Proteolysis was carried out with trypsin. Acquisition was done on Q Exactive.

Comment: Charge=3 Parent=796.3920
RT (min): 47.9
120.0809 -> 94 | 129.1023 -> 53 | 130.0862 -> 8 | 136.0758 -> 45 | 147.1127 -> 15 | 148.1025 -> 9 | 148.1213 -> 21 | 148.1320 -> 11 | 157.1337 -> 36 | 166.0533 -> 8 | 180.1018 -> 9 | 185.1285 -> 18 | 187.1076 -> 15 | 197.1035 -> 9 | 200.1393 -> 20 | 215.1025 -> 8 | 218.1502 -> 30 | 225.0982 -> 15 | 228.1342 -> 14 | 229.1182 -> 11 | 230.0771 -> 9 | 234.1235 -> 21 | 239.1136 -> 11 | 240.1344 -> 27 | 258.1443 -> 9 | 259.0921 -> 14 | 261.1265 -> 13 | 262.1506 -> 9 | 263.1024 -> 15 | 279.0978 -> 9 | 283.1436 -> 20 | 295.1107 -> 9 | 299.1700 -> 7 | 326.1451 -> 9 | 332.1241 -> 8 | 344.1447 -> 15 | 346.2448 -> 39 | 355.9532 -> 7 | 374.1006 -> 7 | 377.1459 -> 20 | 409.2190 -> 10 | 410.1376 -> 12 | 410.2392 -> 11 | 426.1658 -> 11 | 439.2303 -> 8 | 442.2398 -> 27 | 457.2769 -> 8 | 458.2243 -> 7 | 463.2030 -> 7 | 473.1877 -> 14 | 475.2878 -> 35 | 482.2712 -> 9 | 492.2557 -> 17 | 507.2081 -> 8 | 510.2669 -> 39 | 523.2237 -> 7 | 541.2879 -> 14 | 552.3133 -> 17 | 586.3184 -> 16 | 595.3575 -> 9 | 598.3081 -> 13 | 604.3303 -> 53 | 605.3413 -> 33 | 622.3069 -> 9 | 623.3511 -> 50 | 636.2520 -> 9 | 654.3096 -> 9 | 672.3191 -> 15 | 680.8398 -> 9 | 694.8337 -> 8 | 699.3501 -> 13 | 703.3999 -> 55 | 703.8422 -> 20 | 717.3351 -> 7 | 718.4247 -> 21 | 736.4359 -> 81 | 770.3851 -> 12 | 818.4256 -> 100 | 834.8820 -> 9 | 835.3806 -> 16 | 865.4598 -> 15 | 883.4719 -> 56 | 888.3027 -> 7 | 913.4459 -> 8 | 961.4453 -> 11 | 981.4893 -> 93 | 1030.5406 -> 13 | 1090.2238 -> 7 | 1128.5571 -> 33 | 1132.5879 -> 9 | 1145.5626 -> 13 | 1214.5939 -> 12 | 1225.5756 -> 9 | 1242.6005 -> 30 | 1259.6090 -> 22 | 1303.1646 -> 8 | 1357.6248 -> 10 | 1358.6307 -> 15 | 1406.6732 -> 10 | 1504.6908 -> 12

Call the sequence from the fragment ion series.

Precursor at m/z 796.3920 and 3+, hence neutral mass 2386.154 Da.

y ions read from the C-terminal end; the starting point is water plus a proton (19.018):
y1 147.1127: +128.0949 = K
y2 218.1502: +71.0375 = A
y3 346.2448: +128.0946 = K
y4 475.2878: +129.0430 = E
y5 604.3303: +129.0425 = E
y6 703.3999: +99.0696 = V
y7 818.4256: +115.0257 = D
y8 981.4893: +163.0637 = Y
y9 1128.5571: +147.0678 = F
y10 1242.6005: +114.0434 = N
y11 1357.6248: +115.0243 = D
y12 1504.6908: +147.0660 = F
Spacing between the final y ion and MH+: 882.47 = an unresolved gap

Here is the b series, read from the N-terminus and starting from a proton (1.007):
b2 185.1285: +184.1212 = a gap (could be A + L/I, in either order)
b4 409.2190: +224.0905 = a gap (could be H + S, in either order)
b5 510.2669: +101.0479 = T
b6 623.3511: +113.0842 = L/I
b7 736.4359: +113.0848 = L/I
b8 883.4719: +147.0360 = M(+15.99)
b9 1030.5406: +147.0687 = F
b10 1145.5626: +115.0220 = D
b11 1259.6090: +114.0464 = N
b12 1406.6732: +147.0642 = F

Result: [184.1212 Da][224.0905 Da]TLLM[Oxidation]FDNFYDVEEKAK, incomplete where a mass is shown. L stands for leucine or isoleucine, which have the same mass.

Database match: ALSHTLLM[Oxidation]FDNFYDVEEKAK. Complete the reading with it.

AL weighs 184.121, for the gap of 184.1212.
SH weighs 224.091, for the gap of 224.0905.
Its calculated mass is 2386.151 Da, and the precursor gives 2386.154.

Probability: 99%
Identified fragments: [(147.1127, "y1"), (218.1502, "y2"), (346.2448, "y3"), (475.2878, "y4"), (604.3303, "y5"), (703.3999, "y6"), (818.4256, "y7"), (981.4893, "y8"), (1128.5571, "y9"), (1242.6005, "y10"), (1357.6248, "y11"), (1504.6908, "y12"), (185.1285, "b2"), (409.2190, "b4"), (510.2669, "b5"), (623.3511, "b6"), (736.4359, "b7"), (883.4719, "b8"), (442.2398, "b8++"), (1030.5406, "b9"), (1145.5626, "b10"), (1259.6090, "b11"), (1406.6732, "b12"), (703.8422, "b12++"), (129.1023, "y1-H2O"), (130.0862, "y1-NH3"), (200.1393, "y2-H2O"), (457.2769, "y4-H2O"), (586.3184, "y5-H2O"), (1225.5756, "y10-NH3"), (492.2557, "b5-H2O"), (605.3413, "b6-H2O"), (718.4247, "b7-H2O"), (865.4598, "b8-H2O"), (694.8337, "b12-H2O++"), (157.1337, "a2"), (482.2712, "a5"), (595.3575, "a6"), (187.1076, "internal-DV-CO"), (197.1035, "internal-SH-CO"), (215.1025, "internal-DV"), (225.0982, "internal-SH"), (229.1182, "internal-VE"), (230.0771, "internal-DN"), (239.1136, "internal-HT"), (240.1344, "internal-EK-H2O"), (258.1443, "internal-EK"), (259.0921, "internal-EE"), (261.1265, "internal-LM[Oxidation]"), (263.1024, "internal-FD"), (279.0978, "internal-YD"), (295.1107, "internal-M[Oxidation]F"), (326.1451, "internal-SHT"), (344.1447, "internal-DVE"), (377.1459, "internal-FDN"), (410.1376, "internal-M[Oxidation]FD"), (426.1658, "internal-FYD"), (439.2303, "internal-LSHT"), (458.2243, "internal-EEKA"), (473.1877, "internal-DVEE"), (507.2081, "internal-YDVE"), (523.2237, "internal-LM[Oxidation]FD"), (120.0809, "Imm-F"), (136.0758, "Imm-Y"), (1358.6307, "y11 13C")]